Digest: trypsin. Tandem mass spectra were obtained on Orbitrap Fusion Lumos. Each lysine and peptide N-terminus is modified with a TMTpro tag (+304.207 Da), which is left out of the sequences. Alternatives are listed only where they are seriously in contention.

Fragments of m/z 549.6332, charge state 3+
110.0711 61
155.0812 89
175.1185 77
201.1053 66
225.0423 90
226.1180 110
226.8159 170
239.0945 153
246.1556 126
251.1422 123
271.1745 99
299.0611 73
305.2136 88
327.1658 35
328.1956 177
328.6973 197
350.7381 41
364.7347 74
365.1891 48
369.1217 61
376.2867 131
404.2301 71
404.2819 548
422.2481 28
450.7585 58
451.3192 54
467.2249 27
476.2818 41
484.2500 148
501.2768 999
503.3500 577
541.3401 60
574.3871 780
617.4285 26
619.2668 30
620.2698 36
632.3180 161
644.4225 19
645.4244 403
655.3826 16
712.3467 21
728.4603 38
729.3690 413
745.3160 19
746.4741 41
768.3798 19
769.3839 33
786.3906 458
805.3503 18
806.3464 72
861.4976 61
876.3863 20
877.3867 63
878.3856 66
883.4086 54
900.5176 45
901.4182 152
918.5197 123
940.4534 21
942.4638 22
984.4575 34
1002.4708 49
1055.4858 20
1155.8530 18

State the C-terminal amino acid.
That is arginine (R).

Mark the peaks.
y1 (175.1185); y4 (501.2768); y4^2 (251.1422); y5 (632.3180); y6 (729.3690); y6^2 (365.1891); y7 (786.3906); y8 (901.4182); y9 (1002.4708); b1 (404.2819); b2 (503.3500); b3 (574.3871); b4 (645.4244); b5 (746.4741); b6 (861.4976); b7 (918.5197); y4-NH3 (484.2500); y6-NH3 (712.3467); y7-H2O (768.3798); y8-H2O (883.4086); y9-H2O (984.4575); y10-H2O (1055.4858); b5-H2O (728.4603); b7-H2O (900.5176); a1 (376.2867); a4 (617.4285); int. GP (155.0812); int. PQ (226.1180); int. PQT (327.1658); intact tag (305.2136)

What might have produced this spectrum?
VVAATDGPMPQTR
Posterior probability: 0.99

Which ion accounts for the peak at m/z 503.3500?
m/z 503.3500 corresponds to b2, i.e. the first 2 residues (VV), charge 1+.

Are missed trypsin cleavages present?
No missed sites.

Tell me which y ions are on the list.
y1, y4, y5, y6, y7, y8 and y9.

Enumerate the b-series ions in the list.
b1, b2, b3, b4, b5, b6 and b7.